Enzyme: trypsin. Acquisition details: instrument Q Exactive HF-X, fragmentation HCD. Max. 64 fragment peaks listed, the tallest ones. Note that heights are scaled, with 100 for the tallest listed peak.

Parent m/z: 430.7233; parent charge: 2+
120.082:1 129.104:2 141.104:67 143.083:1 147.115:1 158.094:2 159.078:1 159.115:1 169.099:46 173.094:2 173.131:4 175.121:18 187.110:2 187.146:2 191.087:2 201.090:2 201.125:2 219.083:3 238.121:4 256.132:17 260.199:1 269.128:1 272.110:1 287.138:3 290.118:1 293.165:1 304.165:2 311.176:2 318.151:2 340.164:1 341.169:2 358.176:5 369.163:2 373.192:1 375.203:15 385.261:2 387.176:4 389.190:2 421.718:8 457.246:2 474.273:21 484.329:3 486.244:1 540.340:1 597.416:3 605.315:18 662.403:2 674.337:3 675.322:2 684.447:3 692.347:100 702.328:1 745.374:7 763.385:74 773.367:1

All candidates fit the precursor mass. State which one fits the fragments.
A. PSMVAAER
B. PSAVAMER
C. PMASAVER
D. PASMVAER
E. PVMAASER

Answer D: PASMVAER.

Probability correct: 0.99
Peak identities:
| m/z | ion |
|---|---|
| 692.347 | y6 |
| 763.385 | y7 |
| 141.104 | a2 |
| 169.099 | b2 |
| 474.273 | y4 |
| 175.121 | y1 |
| 605.315 | y5 |
| 256.132 | b3 |
| 375.203 | y3 |
| 421.718 | p-H2O^2+ |
| 745.374 | y7-H2O |
| 358.176 | y3-NH3 |
| 387.176 | b4 |
| 238.121 | b3-H2O |
| 674.337 | y6-H2O |
| 219.083 | internal SM |
| 287.138 | y2-NH3 |
| 369.163 | b4-H2O |
| 304.165 | y2 |
| 173.094 | internal AE-CO |
| 201.090 | internal AE |
| 158.094 | y1-NH3 |
| 389.190 | internal ASMV |
| 318.151 | internal SMV |
| 191.087 | internal SM-CO |
| 457.246 | y4-NH3 |
| 675.322 | y6-NH3 |
| 159.078 | internal AS |
| 272.110 | internal ASM-H2O |
| 290.118 | internal ASM |
| 486.244 | b5 |
| 373.192 | y7-H2O^2+ |